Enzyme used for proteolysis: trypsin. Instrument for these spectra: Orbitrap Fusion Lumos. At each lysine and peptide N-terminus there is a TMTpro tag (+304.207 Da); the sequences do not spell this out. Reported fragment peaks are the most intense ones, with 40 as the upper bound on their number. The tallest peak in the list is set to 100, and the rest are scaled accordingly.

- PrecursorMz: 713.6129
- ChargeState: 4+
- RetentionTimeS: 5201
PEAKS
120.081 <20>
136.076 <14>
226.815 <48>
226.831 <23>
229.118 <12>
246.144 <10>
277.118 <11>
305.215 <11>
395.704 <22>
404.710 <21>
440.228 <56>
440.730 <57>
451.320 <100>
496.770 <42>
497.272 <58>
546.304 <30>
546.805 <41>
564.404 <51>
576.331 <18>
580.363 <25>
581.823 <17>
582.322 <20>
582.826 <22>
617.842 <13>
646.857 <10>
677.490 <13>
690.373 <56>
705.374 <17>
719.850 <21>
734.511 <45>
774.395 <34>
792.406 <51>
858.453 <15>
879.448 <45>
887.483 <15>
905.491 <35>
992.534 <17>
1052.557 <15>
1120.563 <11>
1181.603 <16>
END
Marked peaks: 451.320 -> y1 +K; 580.363 -> y2 +E; 858.453 -> y4 +DY; 690.373 -> b4; 1120.563 -> b8; 120.081 -> F immonium; 136.076 -> Y immonium; 305.215 -> whole tag
Peptide matches:
1. VNDGPFADFNGVVEEVDYEK, probability 0.90
Mods: only the fixed ones | Monoisotopic mass: 2850.4209 Da | Mass error: +0.6 ppm | Explained intensity: 22% | Bonds covered: 5 of 19 | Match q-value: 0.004 | Neutral mass: 2850.422 Da | Residues the ladder does not order: V1-G4, P5-D8, F9-V16, D17-Y18
Further peaks fit a co-eluting peptide: GSSNSAAIVAAGLGILK/3 at m/z 713.10, with 564.404 -> y2; 677.490 -> y3; 734.511 -> y4; 879.448 -> b7; 992.534 -> b8